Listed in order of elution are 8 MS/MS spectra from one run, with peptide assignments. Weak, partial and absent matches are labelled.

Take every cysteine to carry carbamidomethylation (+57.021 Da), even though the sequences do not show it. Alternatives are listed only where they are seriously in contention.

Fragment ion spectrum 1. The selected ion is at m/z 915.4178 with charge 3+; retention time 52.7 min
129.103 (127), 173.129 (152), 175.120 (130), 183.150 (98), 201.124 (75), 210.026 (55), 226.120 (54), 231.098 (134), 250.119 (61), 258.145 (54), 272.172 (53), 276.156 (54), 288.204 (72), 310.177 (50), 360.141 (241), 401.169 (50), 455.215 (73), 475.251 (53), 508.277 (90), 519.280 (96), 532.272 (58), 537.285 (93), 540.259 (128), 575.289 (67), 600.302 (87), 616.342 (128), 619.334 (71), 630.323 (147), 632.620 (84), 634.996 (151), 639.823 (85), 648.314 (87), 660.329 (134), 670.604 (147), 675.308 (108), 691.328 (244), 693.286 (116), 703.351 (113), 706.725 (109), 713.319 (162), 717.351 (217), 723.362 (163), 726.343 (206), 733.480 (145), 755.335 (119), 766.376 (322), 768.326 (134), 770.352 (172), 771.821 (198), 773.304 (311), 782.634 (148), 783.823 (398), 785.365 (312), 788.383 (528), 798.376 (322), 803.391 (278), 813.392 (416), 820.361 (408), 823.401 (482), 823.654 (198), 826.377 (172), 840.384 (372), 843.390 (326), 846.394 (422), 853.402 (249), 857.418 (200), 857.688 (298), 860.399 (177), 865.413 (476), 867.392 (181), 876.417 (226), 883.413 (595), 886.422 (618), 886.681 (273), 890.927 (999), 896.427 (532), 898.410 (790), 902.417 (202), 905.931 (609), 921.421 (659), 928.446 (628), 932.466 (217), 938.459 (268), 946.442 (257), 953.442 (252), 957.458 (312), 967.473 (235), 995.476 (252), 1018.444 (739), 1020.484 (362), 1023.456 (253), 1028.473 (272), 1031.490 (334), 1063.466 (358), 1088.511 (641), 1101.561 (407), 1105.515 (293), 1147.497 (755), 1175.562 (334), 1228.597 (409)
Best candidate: VEPAN(+0.98)DPTQNCVSGVAGTSAASPSSSPR
Estimated confidence: 40%
Next best: VEPANDPTQN(+0.98)CVSGVAGTSAASPSSSPR, 25%; VEPANDPTQ(+0.98)NCVSGVAGTSAASPSSSPR, 10%; something unlisted, 25%
Precursor neutral mass: 2743.232 Da
Labelled peaks, taking the likeliest candidate: 175.120 (y1) | 272.172 (y2) | 630.323 (y6) | 717.351 (y7) | 788.383 (y8) | 946.442 (y10) | 1175.562 (y13) | 896.427 (y19²⁺) | 928.446 (y10-H2O) | 201.124 (a2)

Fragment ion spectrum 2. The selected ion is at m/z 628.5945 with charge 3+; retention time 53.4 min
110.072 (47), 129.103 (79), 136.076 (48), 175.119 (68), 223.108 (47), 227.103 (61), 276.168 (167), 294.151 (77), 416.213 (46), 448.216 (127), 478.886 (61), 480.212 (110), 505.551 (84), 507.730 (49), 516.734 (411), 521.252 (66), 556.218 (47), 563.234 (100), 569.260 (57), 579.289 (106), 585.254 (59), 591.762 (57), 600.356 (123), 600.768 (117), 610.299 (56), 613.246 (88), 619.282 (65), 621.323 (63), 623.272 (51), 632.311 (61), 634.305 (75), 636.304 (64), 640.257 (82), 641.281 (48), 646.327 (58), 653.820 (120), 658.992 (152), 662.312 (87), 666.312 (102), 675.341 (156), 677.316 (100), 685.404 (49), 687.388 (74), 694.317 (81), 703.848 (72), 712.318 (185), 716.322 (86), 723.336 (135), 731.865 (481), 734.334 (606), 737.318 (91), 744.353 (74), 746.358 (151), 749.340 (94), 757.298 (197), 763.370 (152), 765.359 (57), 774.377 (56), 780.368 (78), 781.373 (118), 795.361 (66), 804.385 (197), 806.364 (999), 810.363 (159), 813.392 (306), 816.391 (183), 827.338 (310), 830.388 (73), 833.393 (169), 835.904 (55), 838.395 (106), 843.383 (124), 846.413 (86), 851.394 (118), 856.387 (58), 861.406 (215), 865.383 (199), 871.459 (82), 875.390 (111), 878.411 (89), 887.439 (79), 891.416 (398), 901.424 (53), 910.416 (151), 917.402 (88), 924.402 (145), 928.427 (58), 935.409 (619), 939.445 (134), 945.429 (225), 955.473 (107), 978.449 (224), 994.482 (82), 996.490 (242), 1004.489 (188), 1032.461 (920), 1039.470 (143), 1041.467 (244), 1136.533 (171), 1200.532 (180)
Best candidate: GEHTMGVDMDSGSVADM(+15.99)K at M+1
Estimated confidence: 90%
Precursor neutral mass: 1882.762 Da (M+1 peak)
Stretches of unproven order: G1-M5, M9-D10, A15-D16, M17-K18
Labelled peaks: 294.151 (y2) | 480.212 (y4) | 579.289 (y5) | 666.312 (y6) | 723.336 (y7) | 810.363 (y8) | 556.218 (b5) | 613.246 (b6) | 712.318 (b7) | 827.338 (b8) | 129.103 (y1-H2O) | 416.213 (y4-CH4SO) | 110.072 (H immonium)

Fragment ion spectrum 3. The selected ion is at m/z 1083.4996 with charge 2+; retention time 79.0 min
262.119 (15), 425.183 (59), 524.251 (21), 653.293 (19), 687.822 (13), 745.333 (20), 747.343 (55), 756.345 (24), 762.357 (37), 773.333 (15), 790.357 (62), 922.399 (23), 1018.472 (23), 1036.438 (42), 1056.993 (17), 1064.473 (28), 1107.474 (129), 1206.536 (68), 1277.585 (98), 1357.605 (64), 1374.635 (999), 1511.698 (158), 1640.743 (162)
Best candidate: NFYVEHPAVANMSAEEAER at M+2
Estimated confidence: 99%
Precursor neutral mass: 2164.985 Da (M+2 peak)
Stretches of unproven order: N1-F2, M12-R19
Labelled peaks: 922.399 (y8) | 1036.438 (y9) | 1107.474 (y10) | 1206.536 (y11) | 1277.585 (y12) | 1374.635 (y13) | 687.822 (y13²⁺) | 1511.698 (y14) | 756.345 (y14²⁺) | 1640.743 (y15) | 262.119 (b2) | 425.183 (b3) | 524.251 (b4) | 653.293 (b5) | 790.357 (b6) | 1357.605 (y13-NH3) | 747.343 (y14-H2O²⁺) | 773.333 (b6-NH3) | 762.357 (a6)

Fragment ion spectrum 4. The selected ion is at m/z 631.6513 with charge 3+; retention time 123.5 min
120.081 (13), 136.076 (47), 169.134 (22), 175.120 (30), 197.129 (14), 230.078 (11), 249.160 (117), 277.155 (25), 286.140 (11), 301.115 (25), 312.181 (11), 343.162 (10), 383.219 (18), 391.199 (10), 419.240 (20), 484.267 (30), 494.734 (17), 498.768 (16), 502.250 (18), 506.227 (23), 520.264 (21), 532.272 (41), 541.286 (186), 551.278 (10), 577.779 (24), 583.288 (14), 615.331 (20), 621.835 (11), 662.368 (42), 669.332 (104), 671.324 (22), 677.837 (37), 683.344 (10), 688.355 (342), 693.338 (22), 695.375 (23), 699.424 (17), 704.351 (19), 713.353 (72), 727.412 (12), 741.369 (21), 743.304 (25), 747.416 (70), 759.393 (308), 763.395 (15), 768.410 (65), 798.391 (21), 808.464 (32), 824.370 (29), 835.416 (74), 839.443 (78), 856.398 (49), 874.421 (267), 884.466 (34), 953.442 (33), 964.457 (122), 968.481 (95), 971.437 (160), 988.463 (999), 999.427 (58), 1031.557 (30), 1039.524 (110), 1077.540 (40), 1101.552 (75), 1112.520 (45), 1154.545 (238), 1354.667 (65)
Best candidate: N(+0.98)GVPVATVDAEAVHLEDR
Estimated confidence: 90%
Precursor neutral mass: 1891.932 Da
Stretches of unproven order: N1-V5, T7-V8, L15-D17
Labelled peaks: 175.120 (y1) | 532.272 (y4) | 669.332 (y5) | 768.410 (y6) | 839.443 (y7) | 968.481 (y8) | 1039.524 (y9) | 520.264 (y9²⁺) | 1154.545 (y10) | 577.779 (y10²⁺) | 1354.667 (y12) | 677.837 (y12²⁺) | 713.353 (y13²⁺) | 704.351 (y13-H2O²⁺) | 286.140 (int(VDA))

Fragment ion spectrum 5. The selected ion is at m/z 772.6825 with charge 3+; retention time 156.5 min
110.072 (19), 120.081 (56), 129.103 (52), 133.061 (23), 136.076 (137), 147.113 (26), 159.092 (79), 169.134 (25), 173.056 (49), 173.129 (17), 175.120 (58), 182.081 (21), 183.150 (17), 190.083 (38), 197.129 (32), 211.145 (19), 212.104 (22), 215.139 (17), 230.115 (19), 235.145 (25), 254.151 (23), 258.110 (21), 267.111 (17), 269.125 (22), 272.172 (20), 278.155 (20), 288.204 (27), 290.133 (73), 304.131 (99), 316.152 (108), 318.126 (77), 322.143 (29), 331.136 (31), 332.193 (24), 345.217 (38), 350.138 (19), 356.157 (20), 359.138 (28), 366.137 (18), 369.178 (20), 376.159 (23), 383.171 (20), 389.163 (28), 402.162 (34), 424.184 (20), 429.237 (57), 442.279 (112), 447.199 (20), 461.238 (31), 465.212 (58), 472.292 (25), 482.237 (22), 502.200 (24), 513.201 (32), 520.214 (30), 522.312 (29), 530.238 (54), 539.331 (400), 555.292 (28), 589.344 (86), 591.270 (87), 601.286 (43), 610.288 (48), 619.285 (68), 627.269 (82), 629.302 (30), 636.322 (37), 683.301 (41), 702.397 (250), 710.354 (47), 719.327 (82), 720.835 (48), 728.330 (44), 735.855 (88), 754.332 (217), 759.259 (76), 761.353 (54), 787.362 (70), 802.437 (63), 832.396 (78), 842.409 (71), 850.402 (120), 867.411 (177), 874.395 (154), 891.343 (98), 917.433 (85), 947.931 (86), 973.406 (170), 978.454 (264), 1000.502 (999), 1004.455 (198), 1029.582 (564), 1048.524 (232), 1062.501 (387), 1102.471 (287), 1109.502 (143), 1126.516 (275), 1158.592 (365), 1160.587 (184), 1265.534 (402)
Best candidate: GTYVFPNGNVYEGEWAHDMK at M+2
Estimated confidence: 70%
Next best: GTYVFPN(+0.98)GNVYEGEWAHDMK at M+1, 10%; something unlisted, 20%
Precursor neutral mass: 2315.026 Da (M+2 peak)
Labelled peaks, taking the likeliest candidate: 147.113 (y1) | 278.155 (y2) | 530.238 (y4) | 601.286 (y5) | 787.362 (y6) | 973.406 (y8) | 1102.471 (y9) | 1265.534 (y10) | 719.327 (y18³⁺) | 322.143 (b3) | 129.103 (y1-H2O) | 376.159 (y3-NH3) | 304.131 (b3-H2O) | 761.353 (b7-H2O) | 110.072 (H immonium) | 120.081 (F immonium) | 136.076 (Y immonium) | 159.092 (W immonium)

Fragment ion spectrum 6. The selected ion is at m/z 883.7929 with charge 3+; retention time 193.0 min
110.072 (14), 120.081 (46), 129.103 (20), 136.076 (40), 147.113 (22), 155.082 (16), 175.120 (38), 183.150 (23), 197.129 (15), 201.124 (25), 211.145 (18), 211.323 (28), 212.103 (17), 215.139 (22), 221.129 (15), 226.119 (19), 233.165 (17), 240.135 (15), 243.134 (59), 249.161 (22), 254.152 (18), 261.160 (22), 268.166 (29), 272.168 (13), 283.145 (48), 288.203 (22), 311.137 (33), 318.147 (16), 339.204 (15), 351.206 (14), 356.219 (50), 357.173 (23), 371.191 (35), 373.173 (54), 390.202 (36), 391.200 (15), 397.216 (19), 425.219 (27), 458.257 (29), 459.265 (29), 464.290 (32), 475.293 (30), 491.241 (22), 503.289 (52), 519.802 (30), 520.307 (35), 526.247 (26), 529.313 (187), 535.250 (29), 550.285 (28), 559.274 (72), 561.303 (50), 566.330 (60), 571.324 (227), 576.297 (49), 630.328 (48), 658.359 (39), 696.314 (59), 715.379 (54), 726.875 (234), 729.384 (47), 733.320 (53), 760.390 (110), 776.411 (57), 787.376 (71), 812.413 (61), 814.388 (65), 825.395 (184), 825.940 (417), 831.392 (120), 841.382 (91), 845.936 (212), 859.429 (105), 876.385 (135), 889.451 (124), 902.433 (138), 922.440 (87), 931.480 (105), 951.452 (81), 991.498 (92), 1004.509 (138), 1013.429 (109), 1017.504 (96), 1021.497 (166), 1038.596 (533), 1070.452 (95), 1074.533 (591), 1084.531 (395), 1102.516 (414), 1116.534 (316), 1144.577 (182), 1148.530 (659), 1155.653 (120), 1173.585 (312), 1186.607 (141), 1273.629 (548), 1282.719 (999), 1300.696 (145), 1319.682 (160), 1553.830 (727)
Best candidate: RLDSPSMTQTGVVTVGQEALCQLR at M+3
Estimated confidence: 65%
Next best: something unlisted, 35%
Precursor neutral mass: 2648.357 Da (M+3 peak)
Labelled peaks: 175.120 (y1) | 288.203 (y2) | 576.297 (y4) | 889.451 (y7) | 1017.504 (y8) | 1074.533 (y9) | 1173.585 (y10) | 787.376 (b7) | 559.274 (b10²⁺) | 1273.629 (b12)

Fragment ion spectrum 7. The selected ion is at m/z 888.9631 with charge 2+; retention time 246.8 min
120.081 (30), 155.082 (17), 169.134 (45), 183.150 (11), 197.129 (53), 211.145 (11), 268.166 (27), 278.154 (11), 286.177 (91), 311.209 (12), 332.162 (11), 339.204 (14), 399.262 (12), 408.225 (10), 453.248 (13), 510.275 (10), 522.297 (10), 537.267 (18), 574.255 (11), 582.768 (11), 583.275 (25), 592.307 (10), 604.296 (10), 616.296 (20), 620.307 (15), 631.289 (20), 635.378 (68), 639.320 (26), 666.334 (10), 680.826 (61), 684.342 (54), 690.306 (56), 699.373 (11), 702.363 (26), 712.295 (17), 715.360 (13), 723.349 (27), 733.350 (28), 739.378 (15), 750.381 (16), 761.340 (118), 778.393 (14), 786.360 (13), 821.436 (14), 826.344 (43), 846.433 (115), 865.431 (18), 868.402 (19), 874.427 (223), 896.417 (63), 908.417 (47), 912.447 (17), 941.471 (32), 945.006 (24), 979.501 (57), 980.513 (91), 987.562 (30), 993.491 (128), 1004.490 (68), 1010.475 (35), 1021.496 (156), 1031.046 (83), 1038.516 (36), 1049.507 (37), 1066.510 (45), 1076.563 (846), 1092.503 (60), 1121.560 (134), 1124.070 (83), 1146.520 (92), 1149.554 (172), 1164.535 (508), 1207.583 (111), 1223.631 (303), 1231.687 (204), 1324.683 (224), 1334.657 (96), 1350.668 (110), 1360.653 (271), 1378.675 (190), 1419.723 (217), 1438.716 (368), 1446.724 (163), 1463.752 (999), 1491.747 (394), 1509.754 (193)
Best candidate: GPLANTFPSAADITLPVA + a sodium ion in place of a proton (+21.982 Da) (site open)
Estimated confidence: 90%
Precursor neutral mass: 1775.912 Da
Labelled peaks: 286.177 (y3) | 399.262 (y4) | 821.436 (y8) | 979.501 (y10) | 1076.563 (y11) | 1223.631 (y12) | 1324.683 (y13) | 1438.716 (y14) | 1509.754 (y15) | 155.082 (b2) | 268.166 (b3) | 339.204 (b4) | 453.248 (b5) | 1164.535 (b12) | 1378.675 (b14) | 1491.747 (b15) | 537.267 (b6-NH3) | 684.342 (b7-NH3) | 1146.520 (b12-H2O) | 1360.653 (b14-H2O) | 311.209 (a4) | 1350.668 (a14) | 1463.752 (a15) | 169.134 (int(PV-CO)) | 183.150 (int(PL-CO)) | 197.129 (int(PV)) | 211.145 (int(PL)) | 332.162 (int(FPS)) | 120.081 (F immonium)

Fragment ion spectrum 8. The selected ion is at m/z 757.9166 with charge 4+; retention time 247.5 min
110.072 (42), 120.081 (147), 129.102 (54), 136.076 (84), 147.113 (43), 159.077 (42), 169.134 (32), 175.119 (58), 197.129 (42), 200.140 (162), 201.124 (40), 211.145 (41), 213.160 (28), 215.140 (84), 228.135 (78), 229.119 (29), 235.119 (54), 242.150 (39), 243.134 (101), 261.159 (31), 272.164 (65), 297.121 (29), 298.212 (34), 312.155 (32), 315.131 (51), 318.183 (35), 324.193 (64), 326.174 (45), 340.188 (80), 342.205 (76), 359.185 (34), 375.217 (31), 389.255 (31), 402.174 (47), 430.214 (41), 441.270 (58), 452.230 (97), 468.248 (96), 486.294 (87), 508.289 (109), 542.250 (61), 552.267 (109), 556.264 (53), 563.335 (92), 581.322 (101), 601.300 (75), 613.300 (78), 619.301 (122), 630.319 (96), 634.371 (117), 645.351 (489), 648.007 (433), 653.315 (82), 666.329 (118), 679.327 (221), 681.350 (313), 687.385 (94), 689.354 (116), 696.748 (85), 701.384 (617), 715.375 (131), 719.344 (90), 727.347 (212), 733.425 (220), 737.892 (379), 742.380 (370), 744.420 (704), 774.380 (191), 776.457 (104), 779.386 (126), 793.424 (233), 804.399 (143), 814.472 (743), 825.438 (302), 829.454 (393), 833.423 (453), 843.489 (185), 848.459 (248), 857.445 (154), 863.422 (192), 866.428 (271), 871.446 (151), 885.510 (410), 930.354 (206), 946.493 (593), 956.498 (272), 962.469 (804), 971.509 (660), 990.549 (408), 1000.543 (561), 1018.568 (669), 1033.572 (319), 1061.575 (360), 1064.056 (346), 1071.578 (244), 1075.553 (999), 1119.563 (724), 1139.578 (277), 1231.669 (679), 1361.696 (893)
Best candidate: N(+0.98)IILTPHIGASTLEAQHNVAVDVALQFR
Estimated confidence: 65%
Next best: NIILTPHIGASTLEAQHN(+0.98)VAVDVALQFR, 10%; something unlisted, 25%
Precursor neutral mass: 3027.637 Da
Labelled peaks, taking the likeliest candidate: 175.119 (y1) | 563.335 (y4) | 634.371 (y5) | 733.425 (y6) | 848.459 (y7) | 1018.568 (y9) | 1231.669 (y11) | 229.119 (b2) | 342.205 (b3) | 956.498 (b18²⁺) | 1000.543 (y9-H2O) | 324.193 (b3-H2O) | 885.510 (b8-H2O) | 1139.578 (b22-H2O²⁺) | 201.124 (a2) | 110.072 (H immonium) | 120.081 (F immonium)

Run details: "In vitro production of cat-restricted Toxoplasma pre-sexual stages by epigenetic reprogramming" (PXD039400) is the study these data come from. Species in the dataset: Homo sapiens and Toxoplasma gondii RH. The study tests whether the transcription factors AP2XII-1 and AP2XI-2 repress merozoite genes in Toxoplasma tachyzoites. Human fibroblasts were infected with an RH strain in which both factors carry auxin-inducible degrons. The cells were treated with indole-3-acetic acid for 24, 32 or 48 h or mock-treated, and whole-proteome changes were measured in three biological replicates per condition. Sample conditions: strain: RH AP2XII-1 mAID / AP2XI-2 mAID; material: infected human foreskin fibroblast cells; genotype: AP2XII-1 and AP2XI-2 conditional double knockdown (auxin-inducible degron); treatment: indole-3-acetic acid (AP2 depletion); time: 48 h; medium: DMEM with 10% fetal bovine serum. Enzymatic digestion was performed using trypsin. Mass spectrometer: Q Exactive HF.